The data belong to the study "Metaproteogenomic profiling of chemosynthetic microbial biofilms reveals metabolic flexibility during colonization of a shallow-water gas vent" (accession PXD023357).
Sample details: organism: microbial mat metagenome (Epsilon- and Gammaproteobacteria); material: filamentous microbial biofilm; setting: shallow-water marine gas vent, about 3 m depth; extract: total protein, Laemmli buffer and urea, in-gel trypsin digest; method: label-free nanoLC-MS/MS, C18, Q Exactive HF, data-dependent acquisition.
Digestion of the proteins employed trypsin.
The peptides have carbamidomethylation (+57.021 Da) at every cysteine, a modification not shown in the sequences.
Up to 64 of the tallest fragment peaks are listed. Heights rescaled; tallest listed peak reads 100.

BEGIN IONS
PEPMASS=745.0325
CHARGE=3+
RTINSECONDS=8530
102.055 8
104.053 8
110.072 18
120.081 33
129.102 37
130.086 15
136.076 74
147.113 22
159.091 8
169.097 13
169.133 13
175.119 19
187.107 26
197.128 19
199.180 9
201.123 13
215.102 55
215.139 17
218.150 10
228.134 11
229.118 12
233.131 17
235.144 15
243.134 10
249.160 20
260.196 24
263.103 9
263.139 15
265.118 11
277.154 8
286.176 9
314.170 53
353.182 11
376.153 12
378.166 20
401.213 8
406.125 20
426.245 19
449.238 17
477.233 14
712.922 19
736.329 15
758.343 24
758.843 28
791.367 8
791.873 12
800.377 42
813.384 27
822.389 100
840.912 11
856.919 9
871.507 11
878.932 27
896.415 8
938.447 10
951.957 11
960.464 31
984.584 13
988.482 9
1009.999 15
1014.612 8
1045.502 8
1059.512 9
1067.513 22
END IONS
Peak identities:
imm H 110.072
imm F 120.081
y(1)-H2O 129.102
y(1)-NH3 130.086
imm Y 136.076
y(1) 147.113
internal-PV-CO 169.133
a(2) 187.107
internal-PV 197.128
y(2)-NH3 201.123
b(2) 215.102
y(2) 218.150
internal-VY-CO 235.144
internal-YI-CO 249.160
internal-VY 263.139
internal-YI 277.154
a(3) 286.176
b(3) 314.170
internal-DVY 378.166
a(4) 449.238
b(4) 477.233
y(15)-H2O++ 813.384
y(15)++ 822.389
y(16)++ 878.932
y(17)-NH3++ 951.957
y(17)++ 960.464
y(18)++ 1009.999
y(19)++ 1067.513
Hits: {"VDVYIPVSVSTEGFFVTHAK + a calcium ion in place of two protons (+37.947 Da) (site open)": "low, 40%"}
Precursor neutral mass: 2232.076 Da